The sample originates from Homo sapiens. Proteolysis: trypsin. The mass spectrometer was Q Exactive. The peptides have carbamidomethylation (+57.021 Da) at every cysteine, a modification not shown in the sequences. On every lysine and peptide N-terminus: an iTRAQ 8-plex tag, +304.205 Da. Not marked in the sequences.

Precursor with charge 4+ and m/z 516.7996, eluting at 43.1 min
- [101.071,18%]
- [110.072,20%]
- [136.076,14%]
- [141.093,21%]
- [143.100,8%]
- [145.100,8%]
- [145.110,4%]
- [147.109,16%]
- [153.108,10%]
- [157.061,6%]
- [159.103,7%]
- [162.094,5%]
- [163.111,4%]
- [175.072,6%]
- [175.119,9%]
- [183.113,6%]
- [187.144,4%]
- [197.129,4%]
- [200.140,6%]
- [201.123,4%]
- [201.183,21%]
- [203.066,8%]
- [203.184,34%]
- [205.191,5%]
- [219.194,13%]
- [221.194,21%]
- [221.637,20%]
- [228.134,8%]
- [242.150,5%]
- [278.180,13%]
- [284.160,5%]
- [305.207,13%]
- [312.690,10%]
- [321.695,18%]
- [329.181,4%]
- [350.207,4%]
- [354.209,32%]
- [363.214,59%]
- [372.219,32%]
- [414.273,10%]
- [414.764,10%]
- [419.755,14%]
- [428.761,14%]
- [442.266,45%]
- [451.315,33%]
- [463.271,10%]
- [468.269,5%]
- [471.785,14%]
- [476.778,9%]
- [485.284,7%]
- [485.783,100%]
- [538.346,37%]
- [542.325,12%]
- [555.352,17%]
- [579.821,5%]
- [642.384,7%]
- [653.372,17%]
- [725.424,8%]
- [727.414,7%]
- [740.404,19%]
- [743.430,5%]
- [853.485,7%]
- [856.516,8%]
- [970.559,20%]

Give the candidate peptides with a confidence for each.
1. HISTLNIQLSDSK - 99%

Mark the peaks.
Q immonium	101.07
H immonium	110.07
internal SD-28	175.07
internal IS-18	183.11
internal LN-28	200.14
internal IS	201.12
internal SD	203.07
b1(2+)	221.64
internal LN	228.13
internal IQ	242.15
b2(2+)	278.18
b3-18(2+)	312.69
b3(2+)	321.70
internal TLN	329.18
b4-18(2+)	363.21
b4(2+)	372.22
a1	414.27
b5-18(2+)	419.76
b5(2+)	428.76
b1	442.27
y1	451.32
b6-18(2+)	476.78
b6(2+)	485.78
y2	538.35
b7(2+)	542.33
b2	555.35
b3	642.38
y3	653.37
b4-18	725.42
y4	740.40
b4	743.43
y5	853.49
b5	856.52
b6	970.56

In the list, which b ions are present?
b1, b2, b3, b4, b5, b6 and b7.

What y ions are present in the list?
y1, y2, y3, y4 and y5.

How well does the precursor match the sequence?
Referenced to the computed m/z of 516.8032, the error is -6.9 ppm.